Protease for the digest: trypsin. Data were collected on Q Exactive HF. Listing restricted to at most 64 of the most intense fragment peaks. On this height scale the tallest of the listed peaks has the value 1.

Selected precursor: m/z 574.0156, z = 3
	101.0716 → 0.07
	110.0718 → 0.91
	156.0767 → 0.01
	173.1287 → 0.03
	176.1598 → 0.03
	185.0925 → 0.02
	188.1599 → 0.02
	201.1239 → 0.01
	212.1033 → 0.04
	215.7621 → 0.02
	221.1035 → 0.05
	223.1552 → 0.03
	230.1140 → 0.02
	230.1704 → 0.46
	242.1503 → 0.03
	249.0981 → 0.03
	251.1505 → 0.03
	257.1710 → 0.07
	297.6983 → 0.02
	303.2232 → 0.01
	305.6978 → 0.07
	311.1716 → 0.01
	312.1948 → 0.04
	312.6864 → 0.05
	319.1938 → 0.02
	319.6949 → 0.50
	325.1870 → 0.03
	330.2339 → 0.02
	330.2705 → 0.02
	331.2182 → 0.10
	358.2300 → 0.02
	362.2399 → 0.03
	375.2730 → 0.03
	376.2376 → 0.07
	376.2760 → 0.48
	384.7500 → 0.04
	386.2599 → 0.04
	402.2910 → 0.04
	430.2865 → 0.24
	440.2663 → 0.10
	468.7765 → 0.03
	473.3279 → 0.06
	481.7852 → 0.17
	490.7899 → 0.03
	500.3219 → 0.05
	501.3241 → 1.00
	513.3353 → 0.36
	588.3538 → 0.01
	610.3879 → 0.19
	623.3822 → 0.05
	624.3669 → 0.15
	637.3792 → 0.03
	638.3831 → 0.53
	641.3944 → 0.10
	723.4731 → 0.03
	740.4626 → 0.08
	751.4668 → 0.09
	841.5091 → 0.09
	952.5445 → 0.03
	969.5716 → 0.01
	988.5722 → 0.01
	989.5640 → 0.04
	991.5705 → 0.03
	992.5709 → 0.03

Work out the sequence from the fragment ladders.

Converting the precursor at m/z 574.0156 (3+) to neutral mass gives 1719.025 Da.

For the y series, read from the C-terminus and start from water plus a proton (19.018):
y1 376.2760: +357.2582 = K(+229.16)
y2 513.3353: +137.0593 = H
y3 641.3944: +128.0591 = Q
y4 740.4626: +99.0682 = V
y5 841.5091: +101.0465 = T
y6 969.5716: +128.0625 = Q
From the last y ion up to MH+: 750.46 = a gap, left open

Take a proton (1.007) as the start and read the b series from the N-terminus:
b1 331.2182: +330.2109 = T with the terminal +229.16
b2 430.2865: +99.0683 = V
b3 501.3241: +71.0376 = A
b4 638.3831: +137.0590 = H
b5 751.4668: +113.0837 = L/I

The peptide in the match is (+229.16)-TVAHIQTVQHK(+229.16), at 1719.020 Da by calculation. The ladders do not distinguish L from I.

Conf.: near certain, 99%
Ion assignments: 101.0716 -> imm Q | 110.0718 -> imm H | 173.1287 -> internal-TV-CO | 201.1239 -> internal-TV | 212.1033 -> internal-QT-H2O | 223.1552 -> internal-HI-CO | 230.1140 -> internal-QT | 230.1704 -> tag ion | 242.1503 -> internal-IQ | 251.1505 -> internal-HI | 257.1710 -> y2++ | 303.2232 -> a1+ | 312.6864 -> y3-NH3++ | 319.6949 -> b4++ | 331.2182 -> b1+ | 376.2376 -> b5++ | 376.2760 -> y1+ | 402.2910 -> a2+ | 430.2865 -> b2+ | 440.2663 -> b6++ | 473.3279 -> a3+ | 481.7852 -> b7-H2O++ | 490.7899 -> b7++ | 501.3241 -> b3+ | 513.3353 -> y2+ | 610.3879 -> a4+ | 623.3822 -> y3-H2O+ | 624.3669 -> y3-NH3+ | 638.3831 -> b4+ | 641.3944 -> y3+ | 723.4731 -> a5+ | 740.4626 -> y4+ | 751.4668 -> b5+ | 841.5091 -> y5+ | 952.5445 -> y6-NH3+ | 969.5716 -> y6+